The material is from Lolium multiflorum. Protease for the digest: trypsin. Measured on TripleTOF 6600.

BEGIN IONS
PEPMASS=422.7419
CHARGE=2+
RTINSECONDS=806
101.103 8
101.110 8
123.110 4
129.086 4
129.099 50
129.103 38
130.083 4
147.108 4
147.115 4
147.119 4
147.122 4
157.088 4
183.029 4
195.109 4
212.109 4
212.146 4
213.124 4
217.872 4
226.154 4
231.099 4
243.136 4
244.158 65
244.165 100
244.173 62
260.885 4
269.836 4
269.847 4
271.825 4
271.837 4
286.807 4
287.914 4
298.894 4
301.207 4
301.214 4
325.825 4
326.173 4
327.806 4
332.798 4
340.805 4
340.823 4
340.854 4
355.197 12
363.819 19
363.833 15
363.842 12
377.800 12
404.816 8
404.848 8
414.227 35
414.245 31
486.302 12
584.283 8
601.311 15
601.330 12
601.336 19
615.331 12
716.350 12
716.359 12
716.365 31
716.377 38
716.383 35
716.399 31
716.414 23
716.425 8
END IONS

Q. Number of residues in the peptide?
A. The peptide has 7 residues.

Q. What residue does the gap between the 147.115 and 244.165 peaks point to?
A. The observed gap, 97.050, agrees with the residue mass of proline (P), 97.053.

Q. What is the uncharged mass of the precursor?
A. Using (m/z − 1.00728) × 2, the mass is 843.469 Da.

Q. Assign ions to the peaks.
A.
ion	m/z
y1 +K	147.115
y2 +P	244.165
y4 +LE	486.302
y5 +E	615.331
y6 +T	716.383
b5	601.311
y1-H2O	129.103
y1-NH3	130.083
y2-H2O	226.154
y3-H2O	355.197
b2-H2O	212.146
b2-NH3	213.124
b5-NH3	584.283
a1	101.110
precursor-NH3++	414.227

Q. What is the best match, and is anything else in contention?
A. KTELEPK
Estimated probability: 0.99
Other contenders: none in contention